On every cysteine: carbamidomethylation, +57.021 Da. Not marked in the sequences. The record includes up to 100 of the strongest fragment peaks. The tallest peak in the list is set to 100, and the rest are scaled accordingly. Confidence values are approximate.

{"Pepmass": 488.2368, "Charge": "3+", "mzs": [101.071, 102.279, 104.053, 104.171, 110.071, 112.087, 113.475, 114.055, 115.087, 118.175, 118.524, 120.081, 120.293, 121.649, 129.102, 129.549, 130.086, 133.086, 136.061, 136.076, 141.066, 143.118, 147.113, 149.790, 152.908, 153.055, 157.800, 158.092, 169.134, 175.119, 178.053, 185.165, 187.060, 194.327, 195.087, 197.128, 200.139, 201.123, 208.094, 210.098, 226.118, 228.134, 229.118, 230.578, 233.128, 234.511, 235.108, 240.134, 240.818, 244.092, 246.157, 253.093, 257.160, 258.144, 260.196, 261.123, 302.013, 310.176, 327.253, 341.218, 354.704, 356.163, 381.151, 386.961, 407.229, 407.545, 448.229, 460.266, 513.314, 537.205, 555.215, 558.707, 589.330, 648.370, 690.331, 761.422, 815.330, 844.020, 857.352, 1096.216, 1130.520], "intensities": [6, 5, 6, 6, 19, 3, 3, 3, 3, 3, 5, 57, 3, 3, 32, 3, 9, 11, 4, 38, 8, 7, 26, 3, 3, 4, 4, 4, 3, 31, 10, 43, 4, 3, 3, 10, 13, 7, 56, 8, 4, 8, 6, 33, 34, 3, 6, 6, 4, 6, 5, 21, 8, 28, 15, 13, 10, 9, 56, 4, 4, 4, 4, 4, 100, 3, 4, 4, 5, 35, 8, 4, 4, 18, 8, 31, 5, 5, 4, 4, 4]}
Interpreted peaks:
Q immonium: 101.071
H immonium: 110.071
y1-H2O: 129.102
y1-NH3: 130.086
Y immonium: 136.076
y1: 147.113
b2: 253.093
y2: 310.176
b3: 381.151
y3: 407.229
b5-H2O: 537.205
b5: 555.215
y6: 648.370
b7: 815.330
Proposed sequence: DHQSSPYAAVPYK (99%)
Modified residues: none | Molecular formula: C66H95N17O21 | Precursor mass error: -0.2 ppm | Matched intensity: 33% | Bond coverage: 7 of 12

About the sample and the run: Taxonomy: Mus musculus. Enzyme: trypsin. Instrument | Q Exactive HF. Fragment peaks have been charge-reduced to 1+ wherever their charge could be determined.